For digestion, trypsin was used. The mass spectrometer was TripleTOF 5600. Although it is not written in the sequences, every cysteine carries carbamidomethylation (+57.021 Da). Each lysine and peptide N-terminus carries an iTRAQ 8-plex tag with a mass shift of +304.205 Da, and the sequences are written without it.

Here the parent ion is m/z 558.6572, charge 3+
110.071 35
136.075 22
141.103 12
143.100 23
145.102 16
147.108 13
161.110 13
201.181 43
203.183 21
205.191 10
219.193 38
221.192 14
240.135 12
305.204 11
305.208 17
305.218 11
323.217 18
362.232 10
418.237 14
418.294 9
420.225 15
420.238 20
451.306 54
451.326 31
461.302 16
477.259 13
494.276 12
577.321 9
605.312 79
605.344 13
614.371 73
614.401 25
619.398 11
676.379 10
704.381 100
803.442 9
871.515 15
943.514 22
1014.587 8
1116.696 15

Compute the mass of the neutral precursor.
(m/z − 1.00728) × 3 = 1672.950 Da.

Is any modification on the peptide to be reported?
Yes. Modification entry: deamidation on N1.

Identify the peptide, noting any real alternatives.
N[+0.9840]GQVVGTVYK [almost certain, 99%]

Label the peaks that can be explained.
m/z 451.326: y1
m/z 614.371: y2
m/z 871.515: y5
m/z 420.238: b1
m/z 477.259: b2
m/z 605.312: b3
m/z 704.381: b4
m/z 803.442: b5
m/z 943.514: b7-H2O
m/z 577.321: a3
m/z 136.075: immonium Y
m/z 305.208: intact tag

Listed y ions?
y1, y2 and y5.